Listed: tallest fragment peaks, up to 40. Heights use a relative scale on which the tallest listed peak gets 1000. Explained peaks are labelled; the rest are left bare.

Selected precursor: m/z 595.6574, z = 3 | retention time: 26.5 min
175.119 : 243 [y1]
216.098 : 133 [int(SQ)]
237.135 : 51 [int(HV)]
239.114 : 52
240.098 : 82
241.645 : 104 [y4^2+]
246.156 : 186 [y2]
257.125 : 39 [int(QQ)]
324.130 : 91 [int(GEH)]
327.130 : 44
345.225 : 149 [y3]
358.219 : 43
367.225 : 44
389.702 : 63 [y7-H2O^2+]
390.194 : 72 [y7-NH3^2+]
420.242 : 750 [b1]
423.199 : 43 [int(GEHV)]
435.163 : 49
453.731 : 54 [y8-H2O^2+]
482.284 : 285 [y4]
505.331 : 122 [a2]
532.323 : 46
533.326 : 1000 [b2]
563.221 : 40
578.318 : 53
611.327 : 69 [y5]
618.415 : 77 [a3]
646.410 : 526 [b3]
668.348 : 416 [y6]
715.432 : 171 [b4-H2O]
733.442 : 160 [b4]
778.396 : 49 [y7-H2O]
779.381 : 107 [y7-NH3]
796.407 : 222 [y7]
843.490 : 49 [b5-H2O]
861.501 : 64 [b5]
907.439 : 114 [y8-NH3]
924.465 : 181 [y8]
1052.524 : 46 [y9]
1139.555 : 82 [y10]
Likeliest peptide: [+304.2071]-DILSQQQGEHVAR
Certainty: 0.99
PTMs: a TMTpro tag on the N-terminus; Formula: C69[13C]7H126N22[15N]2O25; Precursor error: +0.1 ppm; Share of listed intensity explained: 93%; Bond coverage: 12 of 12; Order taken from the database: none

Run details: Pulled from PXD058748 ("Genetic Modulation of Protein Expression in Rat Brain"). The sample under study is from Rattus norvegicus. Sample conditions: material: whole brain. Proteins were cut into peptides with trypsin. Fragmentation was carried out by HCD, with Orbitrap Fusion as the instrument.